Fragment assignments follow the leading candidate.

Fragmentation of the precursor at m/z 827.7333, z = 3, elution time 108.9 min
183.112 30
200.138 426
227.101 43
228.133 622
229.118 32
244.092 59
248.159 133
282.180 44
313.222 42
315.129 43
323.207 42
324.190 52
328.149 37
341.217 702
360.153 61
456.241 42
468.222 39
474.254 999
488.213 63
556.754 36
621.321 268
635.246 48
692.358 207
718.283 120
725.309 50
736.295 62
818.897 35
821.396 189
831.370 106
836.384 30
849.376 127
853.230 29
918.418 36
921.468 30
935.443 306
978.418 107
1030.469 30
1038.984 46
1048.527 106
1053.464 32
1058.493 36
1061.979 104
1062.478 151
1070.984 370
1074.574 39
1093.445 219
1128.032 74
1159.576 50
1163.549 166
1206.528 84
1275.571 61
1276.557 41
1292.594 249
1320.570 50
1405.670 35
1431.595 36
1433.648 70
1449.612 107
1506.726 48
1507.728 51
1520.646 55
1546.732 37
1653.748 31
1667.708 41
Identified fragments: a2 = 200.14; PE internal = 227.10; b2 = 228.13; y4-NH3++ = 229.12; DQ internal = 244.09; y2 = 248.16; a3 = 313.22; NEA internal = 315.13; b3-H2O = 323.21; b3-NH3 = 324.19; PET internal = 328.15; b3 = 341.22; PFD internal = 360.15; y4-H2O = 456.24; y8++ = 468.22; y4 = 474.25; PFDQ internal = 488.21; y5 = 621.32; PFDQM(+15.99) internal = 635.25; y6 = 692.36; PFDQM(+15.99)T internal = 736.30; y7 = 821.40; y8-NH3 = 918.42; y8 = 935.44; y18-CH4SO++ = 1038.98; y9 = 1048.53; b9-H2O = 1058.49; y18-H2O++ = 1061.98; y18-NH3++ = 1062.48; y18++ = 1070.98; y10 = 1163.55; y11-NH3 = 1275.57; y11 = 1292.59; y12 = 1405.67; b12 = 1433.65; y13 = 1506.73; y13 iso1 = 1507.73; b13 = 1546.73; y14 = 1653.75
Match: NLIPFDQM(+15.99)TIEDLNEAFPETK
Estimated probability: 0.99
Alternative assignments: nothing close
Modifications: oxidation on M8
Calculated mass: 2480.1781 Da
Mass error: -0.0 ppm
Bond coverage: 14 of 20
Species: Homo sapiens
Measured neutral mass: 2480.178 Da

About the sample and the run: The sample originates from Homo sapiens. Digestion was done with trypsin. Fragmentation was carried out by HCD, with Orbitrap Fusion Lumos as the instrument.